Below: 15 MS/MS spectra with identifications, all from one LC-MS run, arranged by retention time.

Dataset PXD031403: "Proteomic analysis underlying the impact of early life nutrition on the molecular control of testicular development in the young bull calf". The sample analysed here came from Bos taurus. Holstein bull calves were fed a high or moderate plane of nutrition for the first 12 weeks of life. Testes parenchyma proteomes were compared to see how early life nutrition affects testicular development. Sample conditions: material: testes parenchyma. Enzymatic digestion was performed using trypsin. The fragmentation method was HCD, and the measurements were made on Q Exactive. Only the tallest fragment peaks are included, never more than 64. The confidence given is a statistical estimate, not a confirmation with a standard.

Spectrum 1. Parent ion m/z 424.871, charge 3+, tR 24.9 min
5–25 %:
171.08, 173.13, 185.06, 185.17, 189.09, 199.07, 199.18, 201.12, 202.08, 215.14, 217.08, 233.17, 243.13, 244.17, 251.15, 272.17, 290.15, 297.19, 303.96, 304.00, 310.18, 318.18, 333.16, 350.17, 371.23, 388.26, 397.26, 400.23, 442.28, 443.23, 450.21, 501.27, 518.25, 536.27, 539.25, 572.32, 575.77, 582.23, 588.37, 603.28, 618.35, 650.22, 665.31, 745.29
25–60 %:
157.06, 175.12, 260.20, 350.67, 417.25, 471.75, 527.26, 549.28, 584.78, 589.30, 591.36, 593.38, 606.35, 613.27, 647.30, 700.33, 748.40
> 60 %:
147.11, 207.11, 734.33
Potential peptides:
1) SNEGHC(cam)SLQIK 99%
Peak labels: y1+ (147.11) | y2+ (260.20) | y3+ (388.26) | y5+ (588.37) | y6+ (748.40) | y7++ (443.23) | y8++ (471.75) | y9++ (536.27) | b2+ (202.08) | y3-NH3+ (371.23) | y9-H2O++ (527.26) | y10-NH3++ (584.78) | b2-NH3+ (185.06)

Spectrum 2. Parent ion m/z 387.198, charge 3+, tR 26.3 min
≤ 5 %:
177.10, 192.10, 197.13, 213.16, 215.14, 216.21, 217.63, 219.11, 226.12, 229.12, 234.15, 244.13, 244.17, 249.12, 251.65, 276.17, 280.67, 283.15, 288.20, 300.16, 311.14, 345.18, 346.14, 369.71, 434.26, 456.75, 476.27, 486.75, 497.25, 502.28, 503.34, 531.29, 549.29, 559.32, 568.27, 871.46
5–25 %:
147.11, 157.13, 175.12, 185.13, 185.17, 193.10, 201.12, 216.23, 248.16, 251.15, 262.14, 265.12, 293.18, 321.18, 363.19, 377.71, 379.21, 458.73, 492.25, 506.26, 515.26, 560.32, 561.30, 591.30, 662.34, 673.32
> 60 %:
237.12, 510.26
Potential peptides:
1) LHQMTDLSSK 99%
Peak labels: y1+ (147.11) | y2+ (234.15) | y3+ (321.18) | y4+ (434.26) | y4++ (217.63) | y5+ (549.29) | b2+ (251.15) | b3+ (379.21) | b4+ (510.26) | b4-H2O+ (492.25)

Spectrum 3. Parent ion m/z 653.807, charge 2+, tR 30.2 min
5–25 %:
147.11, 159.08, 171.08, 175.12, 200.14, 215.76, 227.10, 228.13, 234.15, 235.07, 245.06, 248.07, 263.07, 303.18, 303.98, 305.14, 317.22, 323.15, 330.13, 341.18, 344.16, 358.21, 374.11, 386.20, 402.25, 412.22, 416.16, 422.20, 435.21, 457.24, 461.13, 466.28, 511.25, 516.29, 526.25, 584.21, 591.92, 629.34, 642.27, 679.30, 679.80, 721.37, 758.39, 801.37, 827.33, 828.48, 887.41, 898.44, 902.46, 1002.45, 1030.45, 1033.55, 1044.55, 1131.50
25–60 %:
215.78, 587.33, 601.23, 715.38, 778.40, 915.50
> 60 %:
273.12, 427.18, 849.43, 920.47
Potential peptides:
1) M(ox)DEEPERTKR 90%
Peak labels: y1+ (175.12) | y7+ (915.50) | y8+ (1044.55) | b2+ (263.07) | b2-H2O+ (245.06) | b3-H2O+ (374.11) | a2+ (235.07)
Probably co-isolated: ANHYDPEEDEEYYRK (3+, m/z 653.28): y1+ (147.11) | b3+ (323.15) | y3+ (466.28) | y4+ (629.34) | y5+ (758.39) | b7+ (827.33) | y7+ (1002.45) | y8+ (1131.50)

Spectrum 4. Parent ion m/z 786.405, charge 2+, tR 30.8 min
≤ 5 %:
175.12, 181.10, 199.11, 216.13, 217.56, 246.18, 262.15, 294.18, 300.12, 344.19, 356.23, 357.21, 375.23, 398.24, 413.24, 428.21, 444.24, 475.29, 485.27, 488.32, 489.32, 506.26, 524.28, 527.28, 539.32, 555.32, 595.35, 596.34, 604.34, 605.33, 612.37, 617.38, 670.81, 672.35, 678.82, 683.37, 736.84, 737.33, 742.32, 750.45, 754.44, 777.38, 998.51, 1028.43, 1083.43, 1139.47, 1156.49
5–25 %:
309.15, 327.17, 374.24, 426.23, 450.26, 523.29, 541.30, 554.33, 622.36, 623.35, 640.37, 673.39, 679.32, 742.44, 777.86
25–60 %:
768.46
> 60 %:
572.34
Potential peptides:
1) VEEVTDERPQTIR 90%
Peak labels: y1+ (175.12) | y7++ (450.26) | y11++ (672.35) | y5-H2O+ (596.34)

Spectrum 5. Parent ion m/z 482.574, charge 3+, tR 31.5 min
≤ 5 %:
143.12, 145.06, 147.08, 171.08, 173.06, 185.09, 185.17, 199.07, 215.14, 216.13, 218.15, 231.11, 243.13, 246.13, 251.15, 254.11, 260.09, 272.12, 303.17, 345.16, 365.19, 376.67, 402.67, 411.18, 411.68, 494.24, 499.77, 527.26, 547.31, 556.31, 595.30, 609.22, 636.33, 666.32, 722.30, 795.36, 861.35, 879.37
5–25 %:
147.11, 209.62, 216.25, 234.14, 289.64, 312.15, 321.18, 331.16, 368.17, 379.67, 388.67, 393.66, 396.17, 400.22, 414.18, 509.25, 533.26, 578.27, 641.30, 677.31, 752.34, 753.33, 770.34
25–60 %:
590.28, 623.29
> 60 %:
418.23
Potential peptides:
1) SSC(cam)ISQHVISEAK 90%
Peak labels: y1+ (147.11) | y2+ (218.15) | y5+ (547.31) | y9++ (499.77) | y10++ (556.31) | y11++ (636.33) | b12-H2O++ (641.30) | a2+ (147.08)
Probably co-isolated: EFHLNESGDPSSK (3+, m/z 482.89): y2+ (234.14) | y3+ (321.18) | b3+ (414.18) | y4+ (418.23) | b4+ (527.26) | y5+ (533.26) | y6+ (590.28) | y7+ (677.31) | b6+ (770.34)

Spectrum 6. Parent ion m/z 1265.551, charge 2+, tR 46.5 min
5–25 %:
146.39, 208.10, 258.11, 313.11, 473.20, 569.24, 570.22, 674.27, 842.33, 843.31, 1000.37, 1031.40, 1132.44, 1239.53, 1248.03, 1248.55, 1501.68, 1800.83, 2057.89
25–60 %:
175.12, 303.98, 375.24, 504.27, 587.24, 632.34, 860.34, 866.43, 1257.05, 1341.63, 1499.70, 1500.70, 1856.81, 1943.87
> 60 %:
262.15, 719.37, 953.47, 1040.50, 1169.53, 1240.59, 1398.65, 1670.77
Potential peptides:
1) AADSQNSGEGNTGTAESSFSQEISR 99%
Peak labels: y1+ (175.12) | y2+ (262.15) | y3+ (375.24) | y4+ (504.27) | y5+ (632.34) | y6+ (719.37) | y7+ (866.43) | y8+ (953.47) | y9+ (1040.50) | y10+ (1169.53) | y11+ (1240.59) | y12+ (1341.63) | y13+ (1398.65) | y14+ (1499.70) | y16+ (1670.77) | y18+ (1856.81) | y19+ (1943.87) | y20+ (2057.89) | b3+ (258.11) | b5+ (473.20) | b6+ (587.24) | b7+ (674.27) | b9+ (860.34) | b11+ (1031.40) | b12+ (1132.44) | b6-H2O+ (569.24) | b6-NH3+ (570.22) | b9-H2O+ (842.33) | b9-NH3+ (843.31) | precursor-NH3++ (1257.05) | y14+ iso1 (1500.70)

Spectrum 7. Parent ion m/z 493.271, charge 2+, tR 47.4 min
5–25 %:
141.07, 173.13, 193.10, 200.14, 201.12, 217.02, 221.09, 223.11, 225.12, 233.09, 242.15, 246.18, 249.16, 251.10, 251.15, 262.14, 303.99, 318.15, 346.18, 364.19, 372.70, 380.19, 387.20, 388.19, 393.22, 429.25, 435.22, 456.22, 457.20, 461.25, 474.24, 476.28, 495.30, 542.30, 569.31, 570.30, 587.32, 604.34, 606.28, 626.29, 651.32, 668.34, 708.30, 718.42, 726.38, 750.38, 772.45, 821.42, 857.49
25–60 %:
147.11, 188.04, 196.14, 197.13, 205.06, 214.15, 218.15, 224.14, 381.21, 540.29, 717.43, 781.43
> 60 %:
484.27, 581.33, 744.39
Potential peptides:
1) QLYSIYAK 99%
Peak labels: y1+ (147.11) | y2+ (218.15) | y3+ (381.21) | y5+ (581.33) | y6+ (744.39) | y6++ (372.70) | b2+ (242.15) | y2-H2O+ (200.14) | y2-NH3+ (201.12) | y3-NH3+ (364.19) | y6-H2O+ (726.38) | b2-H2O+ (224.14) | b2-NH3+ (225.12) | b3-H2O+ (387.20) | b3-NH3+ (388.19) | b4-H2O+ (474.24) | b5-H2O+ (587.32) | b6-H2O+ (750.38) | b7-H2O+ (821.42) | a2+ (214.15) | precursor-H2O++ (484.27) | int(YS-CO) (223.11) | int(YS-H2O) (233.09) | int(YS) (251.10) | int(SIYA) (435.22)
Probably co-isolated: GM(ox)LQFM(ox)VK (2+, m/z 493.25): b2+ (205.06) | y2+ (246.18) | b3+ (318.15) | y3+ (393.22) | y4+ (540.29) | y5+ (668.34) | y6+ (781.43)

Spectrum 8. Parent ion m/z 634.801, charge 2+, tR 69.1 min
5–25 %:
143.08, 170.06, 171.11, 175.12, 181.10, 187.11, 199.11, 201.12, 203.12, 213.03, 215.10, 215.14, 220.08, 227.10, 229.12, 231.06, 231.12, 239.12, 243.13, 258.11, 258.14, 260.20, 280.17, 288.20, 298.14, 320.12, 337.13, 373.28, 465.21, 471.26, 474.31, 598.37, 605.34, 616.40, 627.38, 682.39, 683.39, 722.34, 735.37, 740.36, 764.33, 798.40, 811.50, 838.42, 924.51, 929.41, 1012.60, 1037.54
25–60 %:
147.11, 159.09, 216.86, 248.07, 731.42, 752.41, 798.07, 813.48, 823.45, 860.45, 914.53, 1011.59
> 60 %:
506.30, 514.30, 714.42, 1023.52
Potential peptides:
1) DDSQAFMVLSR 90%
Peak labels: y1+ (175.12) | y4+ (474.31) | y5+ (605.34) | y6+ (752.41) | y7+ (823.45) | b2+ (231.06) | y6-NH3+ (735.37)

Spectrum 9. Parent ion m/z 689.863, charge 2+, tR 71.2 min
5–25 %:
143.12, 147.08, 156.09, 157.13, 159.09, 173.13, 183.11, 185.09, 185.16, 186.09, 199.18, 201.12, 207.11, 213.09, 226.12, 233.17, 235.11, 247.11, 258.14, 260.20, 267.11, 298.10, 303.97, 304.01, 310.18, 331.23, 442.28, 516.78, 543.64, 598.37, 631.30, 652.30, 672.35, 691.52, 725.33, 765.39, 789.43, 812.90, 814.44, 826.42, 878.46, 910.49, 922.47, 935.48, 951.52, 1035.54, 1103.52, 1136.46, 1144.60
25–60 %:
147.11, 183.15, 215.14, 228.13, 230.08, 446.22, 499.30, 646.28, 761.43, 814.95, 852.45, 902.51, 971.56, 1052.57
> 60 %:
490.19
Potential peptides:
1) FSGGQLEESLALK 90%
Peak labels: y1+ (147.11) | y2+ (260.20) | y3+ (331.23) | y7+ (789.43) | y8+ (902.51) | y11+ (1144.60) | b2+ (235.11) | a2+ (207.11)

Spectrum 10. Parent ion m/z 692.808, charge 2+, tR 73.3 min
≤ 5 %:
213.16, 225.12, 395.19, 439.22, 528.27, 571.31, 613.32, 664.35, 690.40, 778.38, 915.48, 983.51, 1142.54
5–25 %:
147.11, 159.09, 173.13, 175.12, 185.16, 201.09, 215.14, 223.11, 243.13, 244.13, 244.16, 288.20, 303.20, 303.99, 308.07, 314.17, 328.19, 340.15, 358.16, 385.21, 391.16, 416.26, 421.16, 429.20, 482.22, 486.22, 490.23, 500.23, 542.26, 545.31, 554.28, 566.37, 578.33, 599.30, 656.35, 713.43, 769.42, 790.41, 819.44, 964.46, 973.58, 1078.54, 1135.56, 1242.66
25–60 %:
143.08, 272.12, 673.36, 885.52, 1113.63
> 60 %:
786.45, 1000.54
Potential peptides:
1) M(ox)C(cam)LWNMDAISK 90%
Peak labels: y1+ (147.11) | y7+ (778.38) | y8+ (964.46) | b2+ (308.07) | b3+ (421.16) | immonium W (159.09)
Probably co-isolated: AAELDVLQEQLR (2+, m/z 692.88): b2+ (143.08) | y1+ (175.12) | b3+ (272.12) | y2+ (288.20) | b4+ (385.21) | y3+ (416.26) | b5+ (500.23) | y4+ (545.31) | b6+ (599.30) | y5+ (673.36) | y6+ (786.45) | y7+ (885.52) | y8+ (1000.54) | y9+ (1113.63) | y10+ (1242.66)

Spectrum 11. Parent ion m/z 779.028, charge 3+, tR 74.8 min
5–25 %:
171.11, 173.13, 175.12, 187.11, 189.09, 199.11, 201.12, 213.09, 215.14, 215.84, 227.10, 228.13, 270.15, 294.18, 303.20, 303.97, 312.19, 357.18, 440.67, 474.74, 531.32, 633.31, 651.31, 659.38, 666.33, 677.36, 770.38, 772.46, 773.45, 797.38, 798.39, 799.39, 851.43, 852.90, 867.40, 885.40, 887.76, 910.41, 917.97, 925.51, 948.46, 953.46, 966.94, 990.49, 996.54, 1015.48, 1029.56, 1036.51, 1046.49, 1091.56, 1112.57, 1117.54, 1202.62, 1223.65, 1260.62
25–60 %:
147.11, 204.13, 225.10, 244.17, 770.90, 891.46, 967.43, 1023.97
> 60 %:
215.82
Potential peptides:
1) SHPEISFSC(cam)NM(ox)EQLQDLVGK 99%
Peak labels: y1+ (147.11) | y2+ (204.13) | y3+ (303.20) | y5+ (531.32) | y6+ (659.38) | y7+ (772.46) | y9+ (1029.56) | b2+ (225.10) | b6+ (651.31) | b8+ (885.40) | y2-NH3+ (187.11) | b8-H2O+ (867.40) | int(LQD) (357.18)

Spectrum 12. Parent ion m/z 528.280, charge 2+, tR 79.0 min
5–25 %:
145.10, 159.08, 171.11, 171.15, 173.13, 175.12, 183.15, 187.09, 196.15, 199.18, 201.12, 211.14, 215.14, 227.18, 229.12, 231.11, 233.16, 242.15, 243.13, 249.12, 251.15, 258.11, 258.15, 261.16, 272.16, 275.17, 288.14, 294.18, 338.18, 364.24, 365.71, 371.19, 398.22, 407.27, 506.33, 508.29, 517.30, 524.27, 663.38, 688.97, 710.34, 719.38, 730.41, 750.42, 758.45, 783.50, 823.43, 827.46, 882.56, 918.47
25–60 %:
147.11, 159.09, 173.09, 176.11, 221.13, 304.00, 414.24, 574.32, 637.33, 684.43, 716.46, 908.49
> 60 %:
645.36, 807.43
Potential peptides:
1) FTGLESVFR 99%
Peak labels: y1+ (175.12) | y4+ (508.29) | y5+ (637.33) | y6+ (750.42) | y7+ (807.43) | y8+ (908.49) | b2+ (249.12) | b2-H2O+ (231.11) | b3-H2O+ (288.14) | a2+ (221.13) | int(TGL) (272.16)

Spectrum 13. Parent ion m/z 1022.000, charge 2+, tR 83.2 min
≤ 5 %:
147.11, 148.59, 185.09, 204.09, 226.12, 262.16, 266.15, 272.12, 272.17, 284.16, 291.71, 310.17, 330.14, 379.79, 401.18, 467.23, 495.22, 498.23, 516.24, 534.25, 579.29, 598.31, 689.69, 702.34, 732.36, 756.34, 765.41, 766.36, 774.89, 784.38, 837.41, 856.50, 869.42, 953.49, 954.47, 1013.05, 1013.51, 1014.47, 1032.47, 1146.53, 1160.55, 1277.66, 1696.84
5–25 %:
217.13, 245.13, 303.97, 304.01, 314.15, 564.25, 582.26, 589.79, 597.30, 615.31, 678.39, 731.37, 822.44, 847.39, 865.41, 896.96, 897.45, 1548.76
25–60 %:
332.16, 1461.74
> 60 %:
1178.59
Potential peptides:
1) YSPFSPSVPQMGSPSALYK 99%
Peak labels: y1+ (147.11) | y2+ (310.17) | y6+ (678.39) | y7+ (765.41) | y8+ (822.44) | y9+ (953.49) | y11+ (1178.59) | y11++ (589.79) | y12+ (1277.66) | y14+ (1461.74) | y14++ (731.37) | y15+ (1548.76) | y15++ (774.89) | y17++ (896.96) | b4+ (495.22) | b5+ (582.26) | b8+ (865.41) | b3-H2O+ (330.14) | b5-H2O+ (564.25) | b8-H2O+ (847.39) | a4+ (467.23) | a8+ (837.41) | int(SP) (185.09) | int(PF-CO) (217.13) | int(PQ) (226.12) | int(PF) (245.13) | int(PSV-H2O) (266.15) | int(SPS) (272.12) | int(PSV) (284.16) | int(SPF-H2O) (314.15) | int(SPF) (332.16) | int(PFSPS) (516.24) | int(PFSPSV) (615.31) | y17++ iso1 (897.45)

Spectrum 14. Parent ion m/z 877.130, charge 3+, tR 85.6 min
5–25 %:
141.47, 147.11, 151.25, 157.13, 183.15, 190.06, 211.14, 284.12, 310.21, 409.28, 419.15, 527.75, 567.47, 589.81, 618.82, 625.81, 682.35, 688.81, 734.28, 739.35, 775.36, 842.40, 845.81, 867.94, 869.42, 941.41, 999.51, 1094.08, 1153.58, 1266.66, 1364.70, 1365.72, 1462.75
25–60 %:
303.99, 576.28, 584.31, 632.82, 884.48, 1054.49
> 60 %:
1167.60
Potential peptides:
1) LPGDHSYVGQPLVVPADPQLEIER 90%
Peak labels: y7+ (884.48) | y8+ (999.51) | y10+ (1167.60) | y10++ (584.31) | y11+ (1266.66) | y12+ (1365.72) | b2+ (211.14) | b8+ (869.42) | b10+ (1054.49) | b10++ (527.75) | b11++ (576.28) | b12++ (632.82) | b13++ (682.35) | b14+ (1462.75) | a2+ (183.15) | int(PAD) (284.12) | int(PLV) (310.21) | int(PLVV) (409.28)

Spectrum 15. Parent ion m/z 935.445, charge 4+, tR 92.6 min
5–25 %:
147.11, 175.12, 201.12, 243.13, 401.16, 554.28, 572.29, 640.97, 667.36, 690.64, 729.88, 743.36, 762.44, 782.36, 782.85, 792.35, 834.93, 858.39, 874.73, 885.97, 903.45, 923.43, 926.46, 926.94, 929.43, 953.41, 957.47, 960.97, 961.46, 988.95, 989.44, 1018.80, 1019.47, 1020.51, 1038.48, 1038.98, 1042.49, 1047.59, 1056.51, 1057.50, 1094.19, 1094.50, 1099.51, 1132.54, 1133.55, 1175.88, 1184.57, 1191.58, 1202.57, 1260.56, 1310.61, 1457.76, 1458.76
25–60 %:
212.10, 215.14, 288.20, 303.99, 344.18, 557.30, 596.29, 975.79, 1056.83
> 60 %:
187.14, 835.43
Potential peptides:
1) TLEVEIEPGVRDGMEYPFIGEGEPHVDGEPGDLR 90%
Peak labels: y1+ (175.12) | y2+ (288.20) | y5+ (557.30) | y7+ (743.36) | y8+ (858.39) | y9+ (957.47) | y11+ (1191.58) | y11++ (596.29) | y15++ (782.36) | y18++ (960.97) | y18+++ (640.97) | y19++ (1042.49) | y27+++ (975.79) | y28+++ (1018.80) | y29+++ (1056.51) | y30+++ (1099.51) | y31+++ (1132.54) | b2+ (215.14) | b3+ (344.18) | b5+ (572.29) | b5-H2O+ (554.28) | b6-H2O+ (667.36) | a2+ (187.14) | int(LE) (243.13) | int(VDGE) (401.16)